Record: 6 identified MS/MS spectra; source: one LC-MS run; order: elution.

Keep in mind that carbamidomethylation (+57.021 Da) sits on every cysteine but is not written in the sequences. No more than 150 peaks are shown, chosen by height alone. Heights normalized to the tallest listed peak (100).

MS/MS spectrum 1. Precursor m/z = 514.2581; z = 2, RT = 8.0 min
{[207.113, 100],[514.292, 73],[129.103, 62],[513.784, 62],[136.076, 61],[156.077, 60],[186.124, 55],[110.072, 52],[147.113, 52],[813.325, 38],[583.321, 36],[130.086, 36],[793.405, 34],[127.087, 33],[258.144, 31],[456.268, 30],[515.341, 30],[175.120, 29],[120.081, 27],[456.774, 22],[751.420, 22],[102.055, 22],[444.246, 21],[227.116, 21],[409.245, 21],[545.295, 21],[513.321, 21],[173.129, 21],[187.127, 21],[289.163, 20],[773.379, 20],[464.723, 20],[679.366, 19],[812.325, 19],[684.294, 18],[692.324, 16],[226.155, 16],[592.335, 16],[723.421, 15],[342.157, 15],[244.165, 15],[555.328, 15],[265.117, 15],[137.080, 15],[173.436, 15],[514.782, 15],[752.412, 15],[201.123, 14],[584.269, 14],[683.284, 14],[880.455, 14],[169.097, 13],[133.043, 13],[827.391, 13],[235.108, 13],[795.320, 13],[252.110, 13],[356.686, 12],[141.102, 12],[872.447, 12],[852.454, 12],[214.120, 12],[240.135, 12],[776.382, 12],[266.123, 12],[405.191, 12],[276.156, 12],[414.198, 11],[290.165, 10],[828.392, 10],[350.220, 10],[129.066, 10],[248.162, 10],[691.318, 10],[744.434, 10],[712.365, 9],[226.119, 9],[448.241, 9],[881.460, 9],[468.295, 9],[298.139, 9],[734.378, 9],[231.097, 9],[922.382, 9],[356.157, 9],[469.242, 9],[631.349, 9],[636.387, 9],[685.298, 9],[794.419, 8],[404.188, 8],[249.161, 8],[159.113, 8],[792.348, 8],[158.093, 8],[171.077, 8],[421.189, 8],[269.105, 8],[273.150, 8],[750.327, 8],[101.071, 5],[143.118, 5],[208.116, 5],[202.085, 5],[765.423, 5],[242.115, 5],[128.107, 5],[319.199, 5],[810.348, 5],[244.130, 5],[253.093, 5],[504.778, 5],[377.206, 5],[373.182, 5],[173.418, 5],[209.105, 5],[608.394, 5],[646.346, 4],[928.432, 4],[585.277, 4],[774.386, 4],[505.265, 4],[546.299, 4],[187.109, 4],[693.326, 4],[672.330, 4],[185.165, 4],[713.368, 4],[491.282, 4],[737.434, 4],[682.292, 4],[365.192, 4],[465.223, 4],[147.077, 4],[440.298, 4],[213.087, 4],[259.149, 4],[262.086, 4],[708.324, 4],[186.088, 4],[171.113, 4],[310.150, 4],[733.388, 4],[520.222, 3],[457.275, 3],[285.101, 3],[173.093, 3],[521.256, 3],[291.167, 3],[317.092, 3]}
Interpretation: SFNSTTAATK
Chance of being right: 99%
Monoisotopic mass: 1026.4982 Da
Interpreted peaks: 120.081 (imm(F)); 129.103 (y1-H2O); 130.086 (y1-NH3); 147.113 (y1); 207.113 (a2); 208.116 (a2 13C); 235.108 (b2); 248.162 (y2); 319.199 (y3); 491.282 (y5); 592.335 (y6); 679.366 (y7); 776.382 (y8-NH3); 793.405 (y8)

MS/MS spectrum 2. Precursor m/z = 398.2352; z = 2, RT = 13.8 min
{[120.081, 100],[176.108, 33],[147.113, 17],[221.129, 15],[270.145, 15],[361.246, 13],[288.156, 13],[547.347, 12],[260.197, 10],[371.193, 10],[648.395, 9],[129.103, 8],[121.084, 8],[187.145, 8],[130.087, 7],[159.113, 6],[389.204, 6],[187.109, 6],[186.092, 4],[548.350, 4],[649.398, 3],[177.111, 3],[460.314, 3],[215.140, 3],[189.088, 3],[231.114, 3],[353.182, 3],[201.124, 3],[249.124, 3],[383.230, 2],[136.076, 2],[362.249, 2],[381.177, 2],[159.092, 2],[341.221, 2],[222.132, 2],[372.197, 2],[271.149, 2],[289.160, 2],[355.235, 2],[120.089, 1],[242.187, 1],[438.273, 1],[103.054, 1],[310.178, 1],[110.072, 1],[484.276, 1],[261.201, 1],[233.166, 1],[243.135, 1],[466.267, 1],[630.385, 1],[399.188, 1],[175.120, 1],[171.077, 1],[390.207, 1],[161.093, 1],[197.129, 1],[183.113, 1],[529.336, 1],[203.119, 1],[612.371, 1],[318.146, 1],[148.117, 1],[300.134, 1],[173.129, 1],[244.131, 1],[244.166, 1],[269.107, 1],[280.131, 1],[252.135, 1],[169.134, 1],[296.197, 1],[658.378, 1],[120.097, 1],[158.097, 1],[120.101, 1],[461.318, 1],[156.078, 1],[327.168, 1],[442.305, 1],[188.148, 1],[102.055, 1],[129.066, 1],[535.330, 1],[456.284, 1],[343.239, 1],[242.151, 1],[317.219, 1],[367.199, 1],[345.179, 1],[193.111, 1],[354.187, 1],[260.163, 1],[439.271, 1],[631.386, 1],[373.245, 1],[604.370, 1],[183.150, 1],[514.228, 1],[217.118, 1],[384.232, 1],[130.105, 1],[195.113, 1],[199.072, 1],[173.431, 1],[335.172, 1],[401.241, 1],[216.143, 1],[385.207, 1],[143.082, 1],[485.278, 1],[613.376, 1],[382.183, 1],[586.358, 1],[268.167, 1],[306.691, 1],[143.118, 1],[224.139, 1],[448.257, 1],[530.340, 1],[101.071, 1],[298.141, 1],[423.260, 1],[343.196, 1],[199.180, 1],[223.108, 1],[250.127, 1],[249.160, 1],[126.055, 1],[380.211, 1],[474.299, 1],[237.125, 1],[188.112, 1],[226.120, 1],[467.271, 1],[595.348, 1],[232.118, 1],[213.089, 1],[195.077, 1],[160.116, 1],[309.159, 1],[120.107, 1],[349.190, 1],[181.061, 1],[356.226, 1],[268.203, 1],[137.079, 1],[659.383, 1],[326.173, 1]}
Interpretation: FTSVTIK
Chance of being right: 99%
Monoisotopic mass: 794.4538 Da
Interpreted peaks: 120.081 (imm(F)); 129.103 (y1-H2O); 130.087 (y1-NH3); 130.105 (y1-H2O 13C); 147.113 (y1); 148.117 (y1 13C); 159.113 (int(SV-CO)); 160.116 (int(SV-CO) 13C); 161.093 (int(TS-CO)); 171.077 (int(TS-H2O)); 173.129 (int(VT-CO)); 183.113 (int(VT-H2O)); 187.109 (int(SV)); 187.145 (int(TI-CO)); 188.112 (int(SV) 13C); 188.148 (int(TI-CO) 13C); 189.088 (int(TS)); 197.129 (int(TI-H2O)); 201.124 (int(VT)); 215.140 (int(TI)); 216.143 (int(TI) 13C); 221.129 (a2); 222.132 (a2 13C); 231.114 (b2-H2O); 232.118 (b2-H2O 13C); 242.187 (y2-H2O); 249.124 (b2); 250.127 (b2 13C); 260.197 (y2); 261.201 (y2 13C); 270.145 (int(TSV-H2O)); 271.149 (int(TSV-H2O) 13C); 288.156 (int(TSV)); 289.160 (int(TSV) 13C); 318.146 (b3-H2O); 343.239 (y3-H2O); 361.246 (y3); 362.249 (y3 13C); 389.204 (int(TSVT)); 390.207 (int(TSVT) 13C); 401.241 (int(SVTI)); 442.305 (y4-H2O); 460.314 (y4); 461.318 (y4 13C); 529.336 (y5-H2O); 530.340 (y5-H2O 13C); 547.347 (y5); 548.350 (y5 13C); 630.385 (y6-H2O); 631.386 (y6-H2O 13C); 648.395 (y6); 649.398 (y6 13C)

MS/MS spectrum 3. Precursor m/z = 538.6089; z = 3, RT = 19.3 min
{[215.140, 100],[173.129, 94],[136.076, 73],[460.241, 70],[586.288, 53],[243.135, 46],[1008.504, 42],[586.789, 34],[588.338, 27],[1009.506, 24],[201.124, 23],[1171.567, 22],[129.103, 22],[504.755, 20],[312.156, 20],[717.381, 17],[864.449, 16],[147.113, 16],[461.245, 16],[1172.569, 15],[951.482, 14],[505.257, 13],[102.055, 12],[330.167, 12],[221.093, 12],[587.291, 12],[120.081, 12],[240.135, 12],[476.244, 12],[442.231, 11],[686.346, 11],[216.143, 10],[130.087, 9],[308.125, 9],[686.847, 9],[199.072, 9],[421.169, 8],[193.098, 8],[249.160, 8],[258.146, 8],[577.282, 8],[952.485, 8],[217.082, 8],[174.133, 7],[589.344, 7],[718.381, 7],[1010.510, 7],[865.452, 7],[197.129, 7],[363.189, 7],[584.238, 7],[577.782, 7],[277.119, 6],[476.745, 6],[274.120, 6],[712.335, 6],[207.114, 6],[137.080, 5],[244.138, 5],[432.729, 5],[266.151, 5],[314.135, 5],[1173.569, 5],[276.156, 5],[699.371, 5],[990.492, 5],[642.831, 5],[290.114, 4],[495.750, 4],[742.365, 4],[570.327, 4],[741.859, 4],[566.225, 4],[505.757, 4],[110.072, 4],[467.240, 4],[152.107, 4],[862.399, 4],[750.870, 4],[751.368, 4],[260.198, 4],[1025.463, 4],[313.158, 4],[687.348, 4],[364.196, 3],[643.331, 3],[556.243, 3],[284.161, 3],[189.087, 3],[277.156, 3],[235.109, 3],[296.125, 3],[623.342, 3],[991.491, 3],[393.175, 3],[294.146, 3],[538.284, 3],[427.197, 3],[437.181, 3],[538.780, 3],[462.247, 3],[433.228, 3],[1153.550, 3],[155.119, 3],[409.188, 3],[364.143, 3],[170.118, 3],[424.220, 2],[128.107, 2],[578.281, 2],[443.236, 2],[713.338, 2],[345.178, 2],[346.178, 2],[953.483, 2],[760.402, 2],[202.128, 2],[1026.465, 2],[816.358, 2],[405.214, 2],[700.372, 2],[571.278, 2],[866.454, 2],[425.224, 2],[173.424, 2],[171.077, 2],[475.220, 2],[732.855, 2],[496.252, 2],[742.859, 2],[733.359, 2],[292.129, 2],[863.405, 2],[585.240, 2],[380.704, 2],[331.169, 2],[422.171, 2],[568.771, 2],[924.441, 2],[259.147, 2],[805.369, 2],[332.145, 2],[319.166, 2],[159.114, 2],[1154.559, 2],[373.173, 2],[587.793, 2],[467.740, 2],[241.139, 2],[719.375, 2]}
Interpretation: LESIYGSFEKPSEK
Chance of being right: 99%
Monoisotopic mass: 1612.7985 Da
Interpreted peaks: 102.055 (imm(E)); 120.081 (imm(F)); 129.103 (y1-H2O); 130.087 (y1-NH3); 136.076 (imm(Y)); 137.080 (imm(Y) 13C); 147.113 (y1); 173.129 (int(SI-CO)); 174.133 (int(SI-CO) 13C); 189.087 (int(ES-CO)); 193.098 (int(YG-CO)); 199.072 (int(ES-H2O)); 201.124 (int(SI)); 202.128 (int(SI) 13C); 207.114 (int(SF-CO)); 215.140 (a2); 216.143 (a2 13C); 217.082 (int(ES)); 221.093 (int(YG)); 235.109 (int(SF)); 243.135 (b2); 244.138 (b2 13C); 249.160 (int(IY-CO)); 258.146 (y2-H2O); 259.147 (y2-H2O 13C); 274.120 (int(GSF-H2O)); 276.156 (y2); 277.119 (int(FE)); 277.156 (int(IY)); 290.114 (int(YGS-H2O)); 292.129 (int(GSF)); 296.125 (int(PSE-H2O)); 308.125 (int(YGS)); 312.156 (b3-H2O); 313.158 (b3-H2O 13C); 314.135 (int(PSE)); 330.167 (b3); 331.169 (b3 13C); 345.178 (y3-H2O); 363.189 (y3); 364.196 (y3 13C); 405.214 (int(FEK)); 432.729 (y7 2+); 433.228 (y7 2+ 13C); 442.231 (y4-H2O); 443.236 (y4-H2O 13C); 460.241 (y4); 461.245 (y4 13C); 462.247 (y4 13C2); 467.240 (y8-H2O 2+); 467.740 (y8-H2O 2+ 13C); 476.244 (y8 2+); 476.745 (y8 2+ 13C); 495.750 (y9-H2O 2+); 496.252 (y9-H2O 2+ 13C); 504.755 (y9 2+); 505.257 (y9 2+ 13C); 505.757 (y9 2+ 13C2); 570.327 (y5-H2O); 577.282 (y10-H2O 2+); 577.782 (y10-H2O 2+ 13C); 578.281 (y10-H2O 2+ 13C2); 586.288 (y10 2+); 586.789 (y10 2+ 13C); 587.291 (y10 2+ 13C2); 587.793 (y10 2+ 13C3); 588.338 (y5); 589.344 (y5 13C); 642.831 (y11 2+); 643.331 (y11 2+ 13C); 686.346 (y12 2+); 686.847 (y12 2+ 13C); 687.348 (y12 2+ 13C2); 699.371 (y6-H2O); 700.372 (y6-H2O 13C); 717.381 (y6); 718.381 (y6 13C); 741.859 (y13-H2O 2+); 742.365 (y13-H2O 2+ 13C); 750.870 (y13 2+); 751.368 (y13 2+ 13C); 864.449 (y7); 865.452 (y7 13C); 866.454 (y7 13C2); 951.482 (y8); 952.485 (y8 13C); 953.483 (y8 13C2); 990.492 (y9-H2O); 991.491 (y9-H2O 13C); 1008.504 (y9); 1009.506 (y9 13C); 1010.510 (y9 13C2); 1153.550 (y10-H2O); 1154.559 (y10-H2O 13C); 1171.567 (y10); 1172.569 (y10 13C); 1173.569 (y10 13C2)

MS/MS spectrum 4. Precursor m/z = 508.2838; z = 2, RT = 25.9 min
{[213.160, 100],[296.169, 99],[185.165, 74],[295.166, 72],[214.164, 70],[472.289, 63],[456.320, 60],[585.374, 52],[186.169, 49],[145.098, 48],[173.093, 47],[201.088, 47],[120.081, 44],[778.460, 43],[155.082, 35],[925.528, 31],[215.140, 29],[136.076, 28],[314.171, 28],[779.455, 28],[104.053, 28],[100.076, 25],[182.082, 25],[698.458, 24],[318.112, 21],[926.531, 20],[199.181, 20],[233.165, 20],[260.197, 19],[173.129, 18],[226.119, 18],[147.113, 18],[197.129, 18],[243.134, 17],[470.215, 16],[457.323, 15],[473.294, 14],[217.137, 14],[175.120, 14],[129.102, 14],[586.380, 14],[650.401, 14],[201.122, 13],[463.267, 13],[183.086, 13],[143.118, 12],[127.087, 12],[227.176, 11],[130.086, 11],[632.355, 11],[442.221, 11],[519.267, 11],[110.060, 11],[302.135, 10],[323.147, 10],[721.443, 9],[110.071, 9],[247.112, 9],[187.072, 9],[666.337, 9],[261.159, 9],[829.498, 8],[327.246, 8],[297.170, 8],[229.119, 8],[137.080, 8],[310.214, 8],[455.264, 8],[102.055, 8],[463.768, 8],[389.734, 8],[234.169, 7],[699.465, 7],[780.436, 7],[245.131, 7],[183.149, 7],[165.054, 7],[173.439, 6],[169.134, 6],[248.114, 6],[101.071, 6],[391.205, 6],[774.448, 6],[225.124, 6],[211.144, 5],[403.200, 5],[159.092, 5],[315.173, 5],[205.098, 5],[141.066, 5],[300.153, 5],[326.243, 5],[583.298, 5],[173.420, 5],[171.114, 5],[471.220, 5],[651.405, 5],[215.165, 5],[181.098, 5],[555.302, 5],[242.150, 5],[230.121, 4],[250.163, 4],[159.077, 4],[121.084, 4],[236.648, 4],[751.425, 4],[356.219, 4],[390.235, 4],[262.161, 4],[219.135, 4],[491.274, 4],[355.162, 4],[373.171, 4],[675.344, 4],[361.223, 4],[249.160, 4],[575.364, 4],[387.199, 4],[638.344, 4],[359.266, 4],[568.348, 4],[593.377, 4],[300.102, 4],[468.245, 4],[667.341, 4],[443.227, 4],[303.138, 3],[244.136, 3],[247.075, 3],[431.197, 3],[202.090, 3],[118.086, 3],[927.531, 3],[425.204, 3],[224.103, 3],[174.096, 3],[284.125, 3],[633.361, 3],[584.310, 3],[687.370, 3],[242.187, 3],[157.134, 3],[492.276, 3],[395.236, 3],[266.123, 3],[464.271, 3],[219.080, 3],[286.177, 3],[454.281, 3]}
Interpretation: ADMILPISR
Chance of being right: 90%
Monoisotopic mass: 1014.5532 Da
Interpreted peaks: 104.053 (imm(M)); 159.077 (a2); 175.120 (y1); 187.072 (b2); 236.648 (y4 2+); 300.102 (b3-H2O); 318.112 (b3); 403.200 (a4); 431.197 (b4); 454.281 (y4-H2O); 455.264 (y4-NH3); 472.289 (y4); 473.294 (y4 13C); 568.348 (y5-NH3); 585.374 (y5); 586.380 (y5 13C); 698.458 (y6); 699.465 (y6 13C); 829.498 (y7)

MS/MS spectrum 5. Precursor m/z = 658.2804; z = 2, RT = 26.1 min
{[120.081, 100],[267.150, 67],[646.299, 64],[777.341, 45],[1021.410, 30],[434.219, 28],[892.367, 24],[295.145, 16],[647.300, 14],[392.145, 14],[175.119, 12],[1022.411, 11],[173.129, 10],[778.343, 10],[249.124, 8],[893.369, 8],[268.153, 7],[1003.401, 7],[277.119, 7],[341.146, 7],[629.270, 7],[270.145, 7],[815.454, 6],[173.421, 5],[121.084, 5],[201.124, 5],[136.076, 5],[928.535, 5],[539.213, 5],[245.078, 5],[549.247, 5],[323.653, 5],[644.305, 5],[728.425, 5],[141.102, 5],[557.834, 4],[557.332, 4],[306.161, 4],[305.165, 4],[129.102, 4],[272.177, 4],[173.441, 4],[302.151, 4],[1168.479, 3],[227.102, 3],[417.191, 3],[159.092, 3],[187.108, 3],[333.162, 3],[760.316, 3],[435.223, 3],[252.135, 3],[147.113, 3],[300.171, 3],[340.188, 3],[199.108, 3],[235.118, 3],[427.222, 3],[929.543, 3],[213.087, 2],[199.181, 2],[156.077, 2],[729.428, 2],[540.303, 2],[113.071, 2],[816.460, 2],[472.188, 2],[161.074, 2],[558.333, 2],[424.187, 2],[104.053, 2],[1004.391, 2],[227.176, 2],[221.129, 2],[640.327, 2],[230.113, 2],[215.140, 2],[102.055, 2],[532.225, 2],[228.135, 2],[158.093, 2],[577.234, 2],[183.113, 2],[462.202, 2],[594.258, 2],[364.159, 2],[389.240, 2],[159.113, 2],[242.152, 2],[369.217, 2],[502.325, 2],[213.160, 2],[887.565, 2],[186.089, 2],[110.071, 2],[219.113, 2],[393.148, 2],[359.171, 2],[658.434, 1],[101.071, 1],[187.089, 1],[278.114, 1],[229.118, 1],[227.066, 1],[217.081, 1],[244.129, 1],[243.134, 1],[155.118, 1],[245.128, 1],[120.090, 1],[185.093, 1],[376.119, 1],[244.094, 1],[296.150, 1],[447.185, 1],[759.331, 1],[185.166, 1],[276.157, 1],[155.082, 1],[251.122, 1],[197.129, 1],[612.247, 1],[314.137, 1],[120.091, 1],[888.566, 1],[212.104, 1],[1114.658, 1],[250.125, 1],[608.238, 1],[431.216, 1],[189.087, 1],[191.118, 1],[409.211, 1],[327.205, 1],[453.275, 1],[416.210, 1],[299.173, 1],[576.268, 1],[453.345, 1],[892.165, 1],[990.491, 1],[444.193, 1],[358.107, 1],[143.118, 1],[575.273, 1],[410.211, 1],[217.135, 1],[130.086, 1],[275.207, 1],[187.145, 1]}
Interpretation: FFEDMPDQMR
Chance of being right: 99%
Monoisotopic mass: 1314.5373 Da
Interpreted peaks: 101.071 (imm(Q)); 102.055 (imm(E)); 104.053 (imm(M)); 120.081 (imm(F)); 121.084 (imm(F) 13C); 158.093 (y1-NH3); 175.119 (y1); 185.093 (int(PD-CO)); 213.087 (int(PD)); 217.081 (int(ED-CO)); 227.066 (int(ED-H2O)); 244.094 (int(DQ)); 245.078 (int(ED)); 249.124 (int(FE-CO)); 267.150 (a2); 268.153 (a2 13C); 277.119 (int(FE)); 295.145 (b2); 296.150 (b2 13C); 306.161 (y2); 323.653 (y5 2+); 341.146 (int(PDQ)); 358.107 (int(EDM-H2O)); 376.119 (int(EDM)); 392.145 (int(FED)); 393.148 (int(FED) 13C); 416.210 (y3-H2O); 417.191 (y3-NH3); 424.187 (b3); 434.219 (y3); 435.223 (y3 13C); 472.188 (int(MPDQ)); 539.213 (b4); 549.247 (y4); 629.270 (y5-NH3); 646.299 (y5); 647.300 (y5 13C); 759.331 (y6-H2O); 760.316 (y6-NH3); 777.341 (y6); 778.343 (y6 13C); 892.367 (y7); 893.369 (y7 13C); 1003.401 (y8-H2O); 1004.391 (y8-NH3); 1021.410 (y8); 1022.411 (y8 13C); 1168.479 (y9)

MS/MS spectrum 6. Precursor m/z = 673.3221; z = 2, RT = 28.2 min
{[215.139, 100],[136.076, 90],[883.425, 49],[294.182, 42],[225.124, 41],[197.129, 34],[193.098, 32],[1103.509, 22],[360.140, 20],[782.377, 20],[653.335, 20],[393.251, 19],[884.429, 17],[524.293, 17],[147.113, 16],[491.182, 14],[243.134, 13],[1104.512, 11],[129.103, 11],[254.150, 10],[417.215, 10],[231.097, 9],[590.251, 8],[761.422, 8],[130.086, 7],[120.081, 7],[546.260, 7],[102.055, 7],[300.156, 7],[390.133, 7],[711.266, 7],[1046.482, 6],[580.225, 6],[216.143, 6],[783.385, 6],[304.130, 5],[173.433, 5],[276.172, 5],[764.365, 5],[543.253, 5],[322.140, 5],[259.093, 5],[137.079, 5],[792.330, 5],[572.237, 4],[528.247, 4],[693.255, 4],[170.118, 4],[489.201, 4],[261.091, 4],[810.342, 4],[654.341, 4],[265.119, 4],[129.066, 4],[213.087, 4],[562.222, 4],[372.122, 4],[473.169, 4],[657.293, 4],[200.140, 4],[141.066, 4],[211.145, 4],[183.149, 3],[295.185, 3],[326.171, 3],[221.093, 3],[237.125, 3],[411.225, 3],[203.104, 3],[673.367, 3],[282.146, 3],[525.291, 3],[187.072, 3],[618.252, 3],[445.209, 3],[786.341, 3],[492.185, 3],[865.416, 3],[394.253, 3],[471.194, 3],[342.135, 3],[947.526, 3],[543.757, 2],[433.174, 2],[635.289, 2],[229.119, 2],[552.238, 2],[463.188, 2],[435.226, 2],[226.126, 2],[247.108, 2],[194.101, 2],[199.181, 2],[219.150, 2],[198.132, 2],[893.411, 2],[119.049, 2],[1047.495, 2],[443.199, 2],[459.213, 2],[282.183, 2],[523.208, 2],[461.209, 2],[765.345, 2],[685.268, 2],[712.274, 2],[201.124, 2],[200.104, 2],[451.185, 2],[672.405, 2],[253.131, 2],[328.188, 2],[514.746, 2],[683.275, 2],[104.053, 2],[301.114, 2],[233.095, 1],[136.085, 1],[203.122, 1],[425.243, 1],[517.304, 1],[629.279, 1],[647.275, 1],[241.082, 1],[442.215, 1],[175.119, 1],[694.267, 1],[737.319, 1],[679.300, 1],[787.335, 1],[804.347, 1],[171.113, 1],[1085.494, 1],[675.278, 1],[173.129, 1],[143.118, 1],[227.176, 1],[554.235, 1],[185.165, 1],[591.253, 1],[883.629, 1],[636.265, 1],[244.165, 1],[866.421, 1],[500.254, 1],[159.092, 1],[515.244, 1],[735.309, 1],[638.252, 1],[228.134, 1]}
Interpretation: ELGYTEEMVFK
Chance of being right: 99%
Monoisotopic mass: 1344.6272 Da
Interpreted peaks: 102.055 (a1); 104.053 (imm(M)); 120.081 (imm(F)); 129.103 (y1-H2O); 130.086 (y1-NH3); 136.076 (imm(Y)); 137.079 (imm(Y) 13C); 143.118 (int(LG-CO)); 147.113 (y1); 171.113 (int(LG)); 193.098 (int(GY-CO)); 194.101 (int(GY-CO) 13C); 203.104 (int(TE-CO)); 213.087 (int(TE-H2O)); 215.139 (a2); 216.143 (a2 13C); 221.093 (int(GY)); 225.124 (b2-H2O); 226.126 (b2-H2O 13C); 231.097 (int(TE)); 233.095 (int(EM-CO)); 237.125 (int(YT-CO)); 241.082 (int(EE-H2O)); 243.134 (b2); 247.108 (int(YT-H2O)); 259.093 (int(EE)); 261.091 (int(EM)); 265.119 (int(YT)); 276.172 (y2-H2O); 282.146 (b3-H2O); 294.182 (y2); 295.185 (y2 13C); 300.156 (b3); 304.130 (int(GYT-H2O)); 322.140 (int(GYT)); 360.140 (int(TEE)); 372.122 (int(EEM-H2O)); 390.133 (int(EEM)); 393.251 (y3); 394.253 (y3 13C); 435.226 (int(LGYT)); 442.215 (y7 2+); 445.209 (b4-H2O); 451.185 (int(GYTE)); 489.201 (int(EEMV)); 491.182 (int(TEEM)); 492.185 (int(TEEM) 13C); 514.746 (y8-H2O 2+); 515.244 (y8-H2O 2+ 13C); 523.208 (int(YTEE)); 524.293 (y4); 525.291 (y4 13C); 543.253 (y9-H2O 2+); 543.757 (y9-H2O 2+ 13C); 546.260 (b5-H2O); 653.335 (y5); 654.341 (y5 13C); 764.365 (y6-H2O); 765.345 (y6-NH3); 782.377 (y6); 783.385 (y6 13C); 804.347 (b7-H2O); 865.416 (y7-H2O); 866.421 (y7-H2O 13C); 883.425 (y7); 884.429 (y7 13C); 1046.482 (y8); 1047.495 (y8 13C); 1085.494 (y9-H2O); 1103.509 (y9); 1104.512 (y9 13C)

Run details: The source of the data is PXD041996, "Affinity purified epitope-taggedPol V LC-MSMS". The material is from Arabidopsis thaliana. Anti-FLAG affinity purification of Pol V from T87 cells, anion exchange, filter-aided urea/IAA processing, trypsin digestion; C18 nanoLC 60 min gradient, Q Exactive data-dependent top 10 HCD. Conditions of this sample: strain: T87 cell line; material: cultured cells; genotype: stably expressing 3xFLAG-10xHis-NRPE1 and GFP; extract: anti-FLAG affinity purified Pol V complex; medium: JPL3 medium. Cleaved with trypsin. The spectra come from Q Exactive, and fragmentation was by HCD.